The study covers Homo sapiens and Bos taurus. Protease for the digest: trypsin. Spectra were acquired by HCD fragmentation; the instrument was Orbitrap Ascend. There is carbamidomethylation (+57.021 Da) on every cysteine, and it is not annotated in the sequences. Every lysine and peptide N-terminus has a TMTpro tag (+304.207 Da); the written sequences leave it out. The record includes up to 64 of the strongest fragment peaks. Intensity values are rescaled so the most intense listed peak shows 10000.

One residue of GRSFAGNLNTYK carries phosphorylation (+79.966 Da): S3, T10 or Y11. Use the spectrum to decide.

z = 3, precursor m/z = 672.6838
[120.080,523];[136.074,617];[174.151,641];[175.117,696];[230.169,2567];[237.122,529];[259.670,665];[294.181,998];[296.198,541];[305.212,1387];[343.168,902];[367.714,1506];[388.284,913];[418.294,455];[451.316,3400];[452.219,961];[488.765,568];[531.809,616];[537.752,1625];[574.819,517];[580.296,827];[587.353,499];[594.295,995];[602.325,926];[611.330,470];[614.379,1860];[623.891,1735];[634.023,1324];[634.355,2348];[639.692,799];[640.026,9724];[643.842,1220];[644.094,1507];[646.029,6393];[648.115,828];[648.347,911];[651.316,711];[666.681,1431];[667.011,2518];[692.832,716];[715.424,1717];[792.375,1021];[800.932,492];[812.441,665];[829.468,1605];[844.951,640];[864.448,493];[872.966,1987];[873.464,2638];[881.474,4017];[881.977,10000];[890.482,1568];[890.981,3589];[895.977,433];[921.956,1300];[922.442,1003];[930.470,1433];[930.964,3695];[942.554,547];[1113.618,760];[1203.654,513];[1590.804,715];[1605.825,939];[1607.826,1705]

The residue carrying it is S3: GRS(+79.97)FAGNLNTYK. For b7++ at 537.752, y3 at 715.424 and y4 at 829.468, S3 gives a match and placement on T10 gives none. Localization to S3 is in line with b7++ at 537.752, y2 at 614.379 and y3 at 715.424; localization to Y11 is not.

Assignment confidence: firm, 99%
Annotation: 640.026 prec-H3PO4+++, 451.316 y1, 667.011 prec-NH3+++, 614.379 y2, 715.424 y3, 537.752 b7++, 829.468 y4, 367.714 b4-H3PO4++, 666.681 prec-H2O+++, 305.212 intact tag, 294.181 b3-H3PO4++, 594.295 b8++, 452.219 b5++, 602.325 b9-H3PO4++, 343.168 b3++, 1113.618 y7, 692.832 b10-H2O++, 651.316 b9++, 259.670 b2++, 812.441 y4-NH3, 136.074 imm. Y, 488.765 b7-H3PO4++, 942.554 y5, 120.080 imm. F, 1203.654 b9-H3PO4, 587.353 b3-H3PO4